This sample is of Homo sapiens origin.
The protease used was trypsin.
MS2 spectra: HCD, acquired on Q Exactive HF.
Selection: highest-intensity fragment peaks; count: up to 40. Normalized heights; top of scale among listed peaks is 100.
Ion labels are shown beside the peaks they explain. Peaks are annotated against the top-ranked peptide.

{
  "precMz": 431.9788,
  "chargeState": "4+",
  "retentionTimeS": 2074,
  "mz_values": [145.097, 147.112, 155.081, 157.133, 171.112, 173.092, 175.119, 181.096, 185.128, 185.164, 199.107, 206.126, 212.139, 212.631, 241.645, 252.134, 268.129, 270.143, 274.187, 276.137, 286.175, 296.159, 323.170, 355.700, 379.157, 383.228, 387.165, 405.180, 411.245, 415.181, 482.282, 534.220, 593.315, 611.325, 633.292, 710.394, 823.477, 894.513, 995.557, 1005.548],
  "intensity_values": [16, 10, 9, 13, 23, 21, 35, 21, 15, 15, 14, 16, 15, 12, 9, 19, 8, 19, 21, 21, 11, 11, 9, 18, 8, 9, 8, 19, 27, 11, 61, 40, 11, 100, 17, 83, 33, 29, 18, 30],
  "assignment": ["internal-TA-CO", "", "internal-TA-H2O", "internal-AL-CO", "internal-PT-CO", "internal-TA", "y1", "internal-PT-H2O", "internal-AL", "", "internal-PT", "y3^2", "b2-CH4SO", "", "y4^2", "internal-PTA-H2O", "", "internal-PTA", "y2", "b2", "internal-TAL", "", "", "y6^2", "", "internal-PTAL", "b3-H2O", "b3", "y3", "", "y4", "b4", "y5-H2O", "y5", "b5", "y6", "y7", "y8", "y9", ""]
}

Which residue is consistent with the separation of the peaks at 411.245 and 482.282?
The gap amounts to 71.037; the matching residue is alanine (A) at residue mass 71.037.

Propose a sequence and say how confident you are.
M(ox)KEEVPTALVEAHVR (secure)

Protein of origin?
SWI/SNF complex subunit SMARCC2 (SMARCC2, Q8TAQ2), residues 703 to 717.

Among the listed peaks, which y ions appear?
y1, y2, y3, y4, y5, y6, y7, y8 and y9.